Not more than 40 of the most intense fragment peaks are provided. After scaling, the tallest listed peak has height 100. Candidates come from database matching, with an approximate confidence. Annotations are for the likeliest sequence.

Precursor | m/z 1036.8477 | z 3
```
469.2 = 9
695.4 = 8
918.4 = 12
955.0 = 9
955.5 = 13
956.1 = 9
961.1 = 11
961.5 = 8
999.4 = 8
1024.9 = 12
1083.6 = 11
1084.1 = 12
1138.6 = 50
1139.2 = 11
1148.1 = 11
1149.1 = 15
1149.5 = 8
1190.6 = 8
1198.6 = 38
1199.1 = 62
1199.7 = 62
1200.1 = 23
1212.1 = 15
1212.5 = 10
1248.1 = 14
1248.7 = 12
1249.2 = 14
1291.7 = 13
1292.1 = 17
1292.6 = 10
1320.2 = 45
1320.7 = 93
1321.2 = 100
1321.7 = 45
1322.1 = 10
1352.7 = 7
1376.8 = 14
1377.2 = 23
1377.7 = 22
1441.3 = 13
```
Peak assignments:
mz,ion
1083.6,y20 2+
1148.1,y21 2+
1198.6,y22 2+
1248.1,y23 2+
1291.7,y24 2+
1320.2,y25 2+
1376.8,y26 2+
918.4,y26 3+
961.1,y27 3+
469.2,b4
1149.5,y10-H2O
1139.2,y21-H2O 2+
695.4,b7-NH3
Assignment: LNQIGSVTETLDAIELATANGYTSM[Oxidation]VSHR as its M+1 isotope - 50% or LNQIGSVTETLDAIELATAN[Deamidated]GYTSM[Oxidation]VSHR - 15%
A deamidated peptide is hard to tell from a heavier isotope of the unmodified one.

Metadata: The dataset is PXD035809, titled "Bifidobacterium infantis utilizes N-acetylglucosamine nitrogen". The study's record names Bifidobacterium longum subsp. infantis and Bifidobacterium longum subsp. infantis ATCC 15697 = JCM 1222 = DSM 20088. The sample: strain: ATCC 15697 (UMA 272); material: cells; medium: modified MRS with L-cysteine 0.03% only; time: mid-exponential phase. Protein digestion was performed with trypsin. The spectra were recorded on Orbitrap Fusion. MS2 resolution: low (0.5 m/z tolerance).